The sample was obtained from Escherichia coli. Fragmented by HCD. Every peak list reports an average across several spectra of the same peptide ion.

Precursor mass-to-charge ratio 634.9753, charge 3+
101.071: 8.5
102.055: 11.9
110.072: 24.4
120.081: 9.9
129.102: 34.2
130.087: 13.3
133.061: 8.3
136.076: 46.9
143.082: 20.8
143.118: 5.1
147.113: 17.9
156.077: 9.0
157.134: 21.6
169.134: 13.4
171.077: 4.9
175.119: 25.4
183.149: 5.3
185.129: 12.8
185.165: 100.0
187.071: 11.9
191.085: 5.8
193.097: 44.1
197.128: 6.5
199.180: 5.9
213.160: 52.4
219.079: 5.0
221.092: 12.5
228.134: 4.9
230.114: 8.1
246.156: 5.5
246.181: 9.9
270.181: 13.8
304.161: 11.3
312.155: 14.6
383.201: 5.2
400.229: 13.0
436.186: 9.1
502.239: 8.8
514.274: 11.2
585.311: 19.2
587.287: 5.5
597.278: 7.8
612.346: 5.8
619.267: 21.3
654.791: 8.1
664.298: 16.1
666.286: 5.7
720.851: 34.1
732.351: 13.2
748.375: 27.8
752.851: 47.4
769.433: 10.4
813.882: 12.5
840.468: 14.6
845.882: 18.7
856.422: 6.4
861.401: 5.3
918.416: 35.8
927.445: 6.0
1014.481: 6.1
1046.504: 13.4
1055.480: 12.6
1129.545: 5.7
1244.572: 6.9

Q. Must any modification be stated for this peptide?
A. Affirmative: oxidation on M8.

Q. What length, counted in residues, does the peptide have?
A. The peptide has 17 residues.

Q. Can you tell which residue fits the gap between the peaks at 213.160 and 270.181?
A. Peak-to-peak difference 57.021; matches glycine (G), residue mass 57.021.

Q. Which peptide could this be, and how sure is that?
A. VLGEPVDM(ox)KGEIGEEER
Confidence in the match: 99%
Other contenders: n/a

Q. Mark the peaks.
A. 102.055 imm(E) | 175.119 y1 | 185.165 a2 | 213.160 b2 | 270.181 b3 | 304.161 y2 | 312.155 int PVD | 587.287 int PVDM(ox)K | 597.278 y10²⁺ | 619.267 y5 | 654.791 y11²⁺ | 720.851 y13-CH4SO²⁺ | 732.351 y6 | 752.851 y13²⁺ | 813.882 y15-CH4SO²⁺ | 845.882 y15²⁺ | 861.401 y7 | 918.416 y8 | 1046.504 y9 | 1129.545 y10-CH4SO | 1244.572 y11-CH4SO